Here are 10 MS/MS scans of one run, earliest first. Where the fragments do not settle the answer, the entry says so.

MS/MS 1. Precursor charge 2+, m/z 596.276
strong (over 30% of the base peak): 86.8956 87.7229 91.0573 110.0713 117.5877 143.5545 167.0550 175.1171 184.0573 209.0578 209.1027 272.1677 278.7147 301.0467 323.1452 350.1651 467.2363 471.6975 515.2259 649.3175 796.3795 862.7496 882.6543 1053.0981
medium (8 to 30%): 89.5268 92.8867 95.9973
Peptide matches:
  GNSHFATSTNR (confidence 90%)
Calculated mass: 1190.5428 Da
Bond coverage: 4 of 10
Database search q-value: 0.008
Fragment assignments:
immonium H 110.07
y1 175.12
y8^2 467.24
y6 649.32
y7 796.38

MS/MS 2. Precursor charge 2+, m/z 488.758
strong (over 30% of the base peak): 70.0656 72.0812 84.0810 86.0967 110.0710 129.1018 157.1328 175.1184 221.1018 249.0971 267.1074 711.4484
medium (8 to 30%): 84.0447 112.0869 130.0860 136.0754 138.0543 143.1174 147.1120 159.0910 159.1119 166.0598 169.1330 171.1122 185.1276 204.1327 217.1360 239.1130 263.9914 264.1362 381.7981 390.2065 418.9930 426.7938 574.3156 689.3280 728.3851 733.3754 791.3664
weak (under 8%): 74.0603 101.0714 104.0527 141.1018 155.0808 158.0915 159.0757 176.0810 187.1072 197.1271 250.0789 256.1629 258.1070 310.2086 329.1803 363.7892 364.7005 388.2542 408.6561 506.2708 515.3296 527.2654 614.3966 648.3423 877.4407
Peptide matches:
  AIAM[+15.9949]GEAIGK (confidence 90%)
Calculated mass: 975.5059 Da
Bond coverage: 6 of 9
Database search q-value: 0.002
Fragment assignments:
immonium E-H2O 84.04
immonium K-NH3 84.08
immonium L/I 86.10
immonium M 104.05
y1-H2O 129.10
y1-NH3 130.09
y1 147.11
a2 157.13
b2 185.13
y2-NH3 187.11
y2 204.13
b3 256.16
internal GEA 258.11
y4 388.25
y6 574.32
y8-CH4SO 728.39

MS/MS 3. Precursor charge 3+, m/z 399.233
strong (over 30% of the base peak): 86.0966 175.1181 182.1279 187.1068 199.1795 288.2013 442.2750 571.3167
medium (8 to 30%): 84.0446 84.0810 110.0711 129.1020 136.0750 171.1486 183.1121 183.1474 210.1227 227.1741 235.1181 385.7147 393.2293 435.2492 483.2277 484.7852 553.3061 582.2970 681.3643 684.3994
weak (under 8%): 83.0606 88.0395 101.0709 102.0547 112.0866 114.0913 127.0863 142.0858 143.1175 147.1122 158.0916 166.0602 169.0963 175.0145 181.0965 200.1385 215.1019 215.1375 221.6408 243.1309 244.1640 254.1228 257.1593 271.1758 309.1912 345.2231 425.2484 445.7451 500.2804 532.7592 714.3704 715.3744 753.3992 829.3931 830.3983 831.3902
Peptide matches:
  QVVVNRPDLR (confidence 99%)
Calculated mass: 1194.6833 Da
Bond coverage: 6 of 9
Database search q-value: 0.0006
Fragment assignments:
immonium Q-NH3 84.04
immonium L/I 86.10
immonium D 88.04
a1 101.07
immonium R-NH3 112.09
y1-NH3 158.09
y1 175.12
a2 200.14
b2-H2O 210.12
y2-NH3 271.18
y2 288.20
b3-H2O 309.19
y6^2 385.71
precursor-H2O^3 393.23
y7^2 435.25
b8-H2O^2 445.75
internal NRPD 483.23
y8^2 484.79
y4 500.28
y6-NH3 753.40
Further peaks fit a co-eluting peptide: LLEPAVR/2 at m/z 399.25, with b2 227.17, y3 345.22, y4 442.28, y5 571.32, y6 684.40

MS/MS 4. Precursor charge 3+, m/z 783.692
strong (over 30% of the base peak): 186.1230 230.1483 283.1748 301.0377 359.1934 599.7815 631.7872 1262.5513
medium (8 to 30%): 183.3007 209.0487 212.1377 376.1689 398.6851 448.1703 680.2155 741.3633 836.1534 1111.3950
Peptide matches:
  TKEWMEPGKPPAESEGTAEM[+15.9949]K (confidence 60%)
Fragment assignments:
b2-H2O 212.14
b2 230.15
internal PGK 283.17
b3 359.19
y12-CH4SO^2 599.78
y12^2 631.79
b13^2 741.36
y12 1262.55

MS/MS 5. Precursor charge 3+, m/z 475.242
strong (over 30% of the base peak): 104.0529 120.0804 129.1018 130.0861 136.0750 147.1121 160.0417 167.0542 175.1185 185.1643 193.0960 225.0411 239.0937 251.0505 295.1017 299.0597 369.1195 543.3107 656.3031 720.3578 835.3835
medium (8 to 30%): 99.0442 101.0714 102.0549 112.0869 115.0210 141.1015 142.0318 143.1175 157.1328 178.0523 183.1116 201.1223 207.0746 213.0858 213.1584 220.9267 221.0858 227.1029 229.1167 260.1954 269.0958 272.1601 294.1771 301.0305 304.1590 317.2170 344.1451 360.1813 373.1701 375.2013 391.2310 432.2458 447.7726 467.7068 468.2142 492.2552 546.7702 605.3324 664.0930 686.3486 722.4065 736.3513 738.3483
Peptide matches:
  KYLEMTDPEGLK (confidence 60%)
Fragment assignments:
immonium E 102.05
immonium M 104.05
y1-H2O 129.10
y1-NH3 130.09
immonium Y 136.08
y1 147.11
y2 260.20
y5^2 272.16
y3 317.22
y5 543.31

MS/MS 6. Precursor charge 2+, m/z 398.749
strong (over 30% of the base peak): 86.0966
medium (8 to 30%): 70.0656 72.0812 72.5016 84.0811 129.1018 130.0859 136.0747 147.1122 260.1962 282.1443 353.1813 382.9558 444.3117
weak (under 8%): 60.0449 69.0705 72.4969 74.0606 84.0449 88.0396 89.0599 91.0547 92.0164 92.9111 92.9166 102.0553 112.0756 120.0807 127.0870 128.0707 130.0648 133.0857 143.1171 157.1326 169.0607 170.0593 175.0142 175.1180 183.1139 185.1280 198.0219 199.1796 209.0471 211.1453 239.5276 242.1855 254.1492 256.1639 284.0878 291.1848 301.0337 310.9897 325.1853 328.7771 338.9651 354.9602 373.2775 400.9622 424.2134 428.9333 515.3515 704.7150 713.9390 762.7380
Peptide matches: no peptide assigned

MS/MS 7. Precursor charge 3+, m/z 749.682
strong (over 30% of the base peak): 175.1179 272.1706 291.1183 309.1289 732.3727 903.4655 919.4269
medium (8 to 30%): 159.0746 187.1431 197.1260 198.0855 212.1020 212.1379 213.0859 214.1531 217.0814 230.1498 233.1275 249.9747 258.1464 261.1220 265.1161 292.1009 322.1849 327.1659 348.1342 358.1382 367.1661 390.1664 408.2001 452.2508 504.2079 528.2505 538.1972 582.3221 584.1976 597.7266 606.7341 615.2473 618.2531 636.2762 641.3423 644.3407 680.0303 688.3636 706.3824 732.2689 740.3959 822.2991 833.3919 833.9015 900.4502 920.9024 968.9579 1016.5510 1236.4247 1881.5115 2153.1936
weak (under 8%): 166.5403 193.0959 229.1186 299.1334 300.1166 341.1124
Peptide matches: not identified

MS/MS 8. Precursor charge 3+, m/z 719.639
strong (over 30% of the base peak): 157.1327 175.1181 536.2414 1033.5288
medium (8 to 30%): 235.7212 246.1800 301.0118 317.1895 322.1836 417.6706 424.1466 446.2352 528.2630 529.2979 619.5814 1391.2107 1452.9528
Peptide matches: none found

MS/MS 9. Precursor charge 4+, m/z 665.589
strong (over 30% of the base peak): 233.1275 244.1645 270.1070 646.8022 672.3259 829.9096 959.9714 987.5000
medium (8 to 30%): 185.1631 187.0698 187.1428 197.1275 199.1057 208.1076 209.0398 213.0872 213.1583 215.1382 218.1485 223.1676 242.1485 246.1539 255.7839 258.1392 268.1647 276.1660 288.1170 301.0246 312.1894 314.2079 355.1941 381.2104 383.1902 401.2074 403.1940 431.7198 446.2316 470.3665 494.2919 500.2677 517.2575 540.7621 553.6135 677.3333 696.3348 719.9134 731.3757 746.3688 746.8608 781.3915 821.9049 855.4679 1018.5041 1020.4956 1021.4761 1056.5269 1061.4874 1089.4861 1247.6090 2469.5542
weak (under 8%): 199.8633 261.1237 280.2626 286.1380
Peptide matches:
  GETIVLQPYPAVVPDRHDPEAEAR (confidence 99%)
Calculated mass: 2658.3402 Da
Bond coverage: 13 of 23
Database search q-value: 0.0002
Fragment assignments:
internal IV-CO 185.16
b2 187.07
internal TI-CO 187.14
internal VP 197.13
internal PD 213.09
internal IV 213.16
internal TI 215.14
internal PY-CO 233.13
internal LQ 242.15
y2 246.15
internal PY 261.12
internal PAV 268.16
b3-H2O 270.11
b3 288.12
internal TIV 314.21
b4-H2O 383.19
b4 401.21
y4 446.23
b5 500.27
y9^2 540.76
y15^3 553.61
y11^2 646.80
y6 672.33
y12^2 696.33
y14^2 781.39
y15^2 829.91
y17^2 959.97

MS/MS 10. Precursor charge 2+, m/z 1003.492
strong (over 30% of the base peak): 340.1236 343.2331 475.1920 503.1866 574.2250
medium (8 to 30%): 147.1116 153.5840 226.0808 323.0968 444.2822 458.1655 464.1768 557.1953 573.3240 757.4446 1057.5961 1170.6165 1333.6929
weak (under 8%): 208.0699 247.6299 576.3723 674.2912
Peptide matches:
  [-17.0265]-QNNYAVYNDAIAIETPVK (confidence 99%)
Calculated mass: 2004.9793 Da
Bond coverage: 11 of 17
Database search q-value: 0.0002
Fragment assignments:
y1 147.11
b2-H2O 208.07
b2 226.08
b3-NH3 323.10
b3 340.12
y3 343.23
y4 444.28
internal YNDA 464.18
a4 475.19
b4 503.19
b5-NH3 557.20
y5 573.32
b5 574.23
y7 757.44
y11 1170.62
y12 1333.69

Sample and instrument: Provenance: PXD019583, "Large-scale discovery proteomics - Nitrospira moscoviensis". The sample was sourced from Nitrospira moscoviensis. Recorded for this sample: run type: fraction series; strain: M-1; genome: NZ_CP011801.1; material: cells; medium: NOB mineral salts medium with nitrite; setting: membrane bioreactor, steady state; extract: soluble protein fraction, high pH reversed-phase fractionated; fraction: high pH fraction 3. The digestion used trypsin. Instrument: Q Exactive.